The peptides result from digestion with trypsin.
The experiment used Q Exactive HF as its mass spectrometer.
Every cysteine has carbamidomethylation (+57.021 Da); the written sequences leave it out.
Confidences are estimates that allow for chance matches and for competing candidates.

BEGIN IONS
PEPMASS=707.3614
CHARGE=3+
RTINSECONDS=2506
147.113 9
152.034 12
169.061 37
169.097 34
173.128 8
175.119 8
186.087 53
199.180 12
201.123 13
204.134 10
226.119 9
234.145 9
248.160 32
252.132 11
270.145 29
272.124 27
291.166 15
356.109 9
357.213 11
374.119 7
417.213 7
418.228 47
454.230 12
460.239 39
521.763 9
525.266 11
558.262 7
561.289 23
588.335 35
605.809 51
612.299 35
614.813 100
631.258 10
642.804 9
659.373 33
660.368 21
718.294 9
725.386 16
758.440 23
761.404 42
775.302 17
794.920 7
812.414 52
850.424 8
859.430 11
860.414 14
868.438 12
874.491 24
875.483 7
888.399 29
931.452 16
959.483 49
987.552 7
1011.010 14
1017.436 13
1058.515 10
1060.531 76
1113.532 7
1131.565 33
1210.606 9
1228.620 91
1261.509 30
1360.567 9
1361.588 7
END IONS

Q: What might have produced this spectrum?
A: VGDIM[+15.9949]TEENKLITVTPDTK, very strong, 99%

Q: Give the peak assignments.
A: 147.113 (y1); 248.160 (y2); 272.124 (b3); 460.239 (y4); 558.262 (b10-18(2+)); 561.289 (y5); 761.404 (y7); 794.920 (y14(2+)); 859.430 (y15-18(2+)); 868.438 (y15(2+)); 874.491 (y8); 1011.010 (y18(2+))